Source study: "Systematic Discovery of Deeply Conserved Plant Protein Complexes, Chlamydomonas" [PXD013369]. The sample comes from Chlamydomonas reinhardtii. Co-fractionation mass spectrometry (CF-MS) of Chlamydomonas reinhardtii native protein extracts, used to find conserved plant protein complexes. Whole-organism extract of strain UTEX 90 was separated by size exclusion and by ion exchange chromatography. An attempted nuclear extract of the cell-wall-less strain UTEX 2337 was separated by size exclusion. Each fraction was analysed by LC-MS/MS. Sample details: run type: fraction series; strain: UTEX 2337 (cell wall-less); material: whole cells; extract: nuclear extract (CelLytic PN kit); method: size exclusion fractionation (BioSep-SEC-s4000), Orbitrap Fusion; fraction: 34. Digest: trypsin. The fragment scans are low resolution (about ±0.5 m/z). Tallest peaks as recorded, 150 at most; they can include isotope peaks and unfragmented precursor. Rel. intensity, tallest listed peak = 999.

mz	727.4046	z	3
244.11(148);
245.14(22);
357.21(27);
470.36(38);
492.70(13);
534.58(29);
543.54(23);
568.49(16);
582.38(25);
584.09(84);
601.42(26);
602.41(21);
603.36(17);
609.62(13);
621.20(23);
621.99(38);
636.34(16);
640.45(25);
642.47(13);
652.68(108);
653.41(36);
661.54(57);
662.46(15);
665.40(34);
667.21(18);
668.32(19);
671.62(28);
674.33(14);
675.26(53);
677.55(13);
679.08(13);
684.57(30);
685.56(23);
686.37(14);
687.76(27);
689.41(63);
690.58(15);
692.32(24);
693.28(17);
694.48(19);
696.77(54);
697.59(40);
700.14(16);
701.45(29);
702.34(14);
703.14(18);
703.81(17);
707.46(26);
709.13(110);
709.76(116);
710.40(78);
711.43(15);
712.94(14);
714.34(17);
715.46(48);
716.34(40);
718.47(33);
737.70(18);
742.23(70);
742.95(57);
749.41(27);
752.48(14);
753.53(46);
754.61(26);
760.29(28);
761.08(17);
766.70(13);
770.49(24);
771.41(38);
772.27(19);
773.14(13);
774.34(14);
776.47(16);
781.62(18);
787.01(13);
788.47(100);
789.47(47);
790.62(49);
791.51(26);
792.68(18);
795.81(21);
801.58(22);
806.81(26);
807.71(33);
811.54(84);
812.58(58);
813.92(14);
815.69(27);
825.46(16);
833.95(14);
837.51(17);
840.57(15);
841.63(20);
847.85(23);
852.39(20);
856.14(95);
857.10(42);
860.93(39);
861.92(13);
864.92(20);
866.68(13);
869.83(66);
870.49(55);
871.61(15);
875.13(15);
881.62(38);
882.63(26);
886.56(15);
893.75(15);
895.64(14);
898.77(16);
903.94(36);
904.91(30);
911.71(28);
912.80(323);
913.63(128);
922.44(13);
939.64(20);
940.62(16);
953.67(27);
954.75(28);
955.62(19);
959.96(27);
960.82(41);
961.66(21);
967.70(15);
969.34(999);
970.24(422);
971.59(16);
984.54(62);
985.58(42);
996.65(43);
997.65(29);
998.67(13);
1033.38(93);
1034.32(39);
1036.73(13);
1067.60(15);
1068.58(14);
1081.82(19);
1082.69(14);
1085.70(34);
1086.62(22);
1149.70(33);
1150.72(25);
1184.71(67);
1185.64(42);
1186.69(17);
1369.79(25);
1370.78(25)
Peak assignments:
244.11  y2
357.21  y3
601.42  y5
811.54  y7
939.64  y8
996.65  y9
788.47  b7
984.54  b9
1085.70  b10
1184.71  b11
1369.79  b13
856.14  b16++
912.80  b17++
969.34  b18++
1033.38  b19++
584.09  b11-H2O++
985.58  b9 isotope
997.65  y9 isotope
1086.62  b10 isotope
1185.64  b11 isotope
1370.78  b13 isotope
Sequences that fit:
1) FLVENGQPVTVGQPIMIIKP, probability 0.90
PTMs: none; Formula: C101H166N24O27S; Matched intensity: 37%; Bond coverage: 11 of 19; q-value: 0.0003; From protein: Biotin carboxyl carrier protein of acetyl-CoA carboxylase (CHLRE_17g715250v5, A8JDA7); Protein positions: 209-228; Measured neutral mass: 2179.192 Da; Residues the ladder does not order: F1-Q7, P8-V9, P14-I15